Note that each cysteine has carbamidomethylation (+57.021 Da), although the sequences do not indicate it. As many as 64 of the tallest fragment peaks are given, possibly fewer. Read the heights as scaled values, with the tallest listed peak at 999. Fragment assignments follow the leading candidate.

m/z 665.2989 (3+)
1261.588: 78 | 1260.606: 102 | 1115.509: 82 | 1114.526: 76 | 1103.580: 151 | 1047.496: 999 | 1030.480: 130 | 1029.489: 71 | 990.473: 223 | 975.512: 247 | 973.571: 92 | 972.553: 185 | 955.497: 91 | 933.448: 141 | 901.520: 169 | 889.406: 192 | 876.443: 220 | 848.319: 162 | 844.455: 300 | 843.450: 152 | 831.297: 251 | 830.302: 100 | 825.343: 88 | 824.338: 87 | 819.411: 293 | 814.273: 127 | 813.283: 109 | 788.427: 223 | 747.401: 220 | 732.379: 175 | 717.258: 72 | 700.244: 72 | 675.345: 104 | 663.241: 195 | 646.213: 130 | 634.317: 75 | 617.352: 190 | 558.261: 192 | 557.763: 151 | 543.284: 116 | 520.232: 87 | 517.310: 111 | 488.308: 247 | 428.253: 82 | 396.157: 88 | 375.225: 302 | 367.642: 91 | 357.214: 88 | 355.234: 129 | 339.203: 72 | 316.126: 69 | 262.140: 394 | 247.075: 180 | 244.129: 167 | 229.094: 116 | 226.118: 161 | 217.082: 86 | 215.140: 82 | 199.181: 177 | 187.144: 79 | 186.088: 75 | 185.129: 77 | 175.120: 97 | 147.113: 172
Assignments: y1 = 147.113 | int. NA = 186.088 | int. DT = 217.082 | int. NN = 229.094 | y2-H2O = 244.129 | b2 = 247.075 | y2 = 262.140 | int. SNN = 316.126 | y3-H2O = 357.214 | y3 = 375.225 | y4 = 488.308 | y5 = 617.352 | b6-NH3 = 646.213 | b6 = 663.241 | b7-NH3 = 717.258 | y6 = 732.379 | y7 = 819.411 | b9-NH3 = 831.297 | b9 = 848.319 | y8 = 933.448 | y9 = 990.473 | y10-H2O = 1029.489 | y10-NH3 = 1030.480 | y10 = 1047.496 | y13 = 1260.606
Interpretation: MDTSNNAGGVGGNSDELLDK, probability 0.99
Mods: none
Elemental formula: C78H128N24O35S
Calculated monoisotopic mass: 1992.8695 Da
Matched intensity: 50%
Bond coverage: 14 of 19
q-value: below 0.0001
Precursor neutral mass: 1992.875 Da
Apparently also in the isolation window: LIQVETEGTIAR, charge 2, m/z 665.37; its peaks: y1 = 175.120 | b3 = 355.234 | y5 = 517.310 | y7 = 747.401 | y8 = 876.443 | y9 = 975.512

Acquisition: Enzymatic digestion was performed using trypsin. Frag. method: HCD.